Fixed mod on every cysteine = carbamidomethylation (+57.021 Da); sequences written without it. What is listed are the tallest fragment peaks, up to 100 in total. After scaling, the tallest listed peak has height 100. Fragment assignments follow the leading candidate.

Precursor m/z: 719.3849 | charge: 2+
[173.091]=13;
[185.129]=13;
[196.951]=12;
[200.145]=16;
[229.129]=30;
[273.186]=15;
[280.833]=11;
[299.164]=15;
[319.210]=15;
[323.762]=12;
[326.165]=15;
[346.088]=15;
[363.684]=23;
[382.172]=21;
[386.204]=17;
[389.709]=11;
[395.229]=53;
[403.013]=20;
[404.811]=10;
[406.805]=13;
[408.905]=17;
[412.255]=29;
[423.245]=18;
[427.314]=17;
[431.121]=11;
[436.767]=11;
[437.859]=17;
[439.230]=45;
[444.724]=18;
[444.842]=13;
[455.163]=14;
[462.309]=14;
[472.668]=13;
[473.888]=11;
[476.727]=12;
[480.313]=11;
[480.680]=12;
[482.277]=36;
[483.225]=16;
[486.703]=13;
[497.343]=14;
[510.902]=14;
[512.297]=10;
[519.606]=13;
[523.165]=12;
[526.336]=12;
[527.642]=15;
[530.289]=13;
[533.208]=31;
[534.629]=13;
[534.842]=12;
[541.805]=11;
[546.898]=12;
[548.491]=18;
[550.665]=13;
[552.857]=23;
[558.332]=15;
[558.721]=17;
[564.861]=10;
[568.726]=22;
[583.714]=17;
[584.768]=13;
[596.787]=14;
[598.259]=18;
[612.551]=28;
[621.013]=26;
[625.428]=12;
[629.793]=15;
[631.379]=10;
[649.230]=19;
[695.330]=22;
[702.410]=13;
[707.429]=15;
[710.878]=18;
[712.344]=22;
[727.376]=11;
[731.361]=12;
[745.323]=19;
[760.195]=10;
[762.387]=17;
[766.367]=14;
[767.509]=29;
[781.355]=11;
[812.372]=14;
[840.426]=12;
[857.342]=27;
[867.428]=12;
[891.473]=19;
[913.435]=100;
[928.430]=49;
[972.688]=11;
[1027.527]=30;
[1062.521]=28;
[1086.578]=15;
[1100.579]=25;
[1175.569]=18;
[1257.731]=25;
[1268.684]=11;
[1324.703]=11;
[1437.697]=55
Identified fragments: [(695.330, "y5"), (766.367, "y6"), (913.435, "y7"), (1324.703, "y11"), (185.129, "b2"), (412.255, "b4"), (386.204, "y3-NH3"), (395.229, "b4-NH3"), (710.878, "precursor-NH3 2+")]
Best candidate: LANLLFAYELDR (confident, 99%)
Mods: none
Molecular formula: C67H104N16O19
Error: -7.7 ppm
Cleavages seen: 6 of 11
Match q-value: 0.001
Neutral mass: 1436.755 Da
Residues whose order the peaks leave open: N3-L4, Y8-R12

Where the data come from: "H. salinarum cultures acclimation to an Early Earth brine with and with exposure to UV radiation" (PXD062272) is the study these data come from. The sample analysed here came from Halobacterium salinarum NRC-1. Recorded for this sample: strain: NRC-1; material: cell envelope extract; extract: cell envelope proteins, tryptic digest. Cleaved with trypsin. Spectra were acquired on maXis.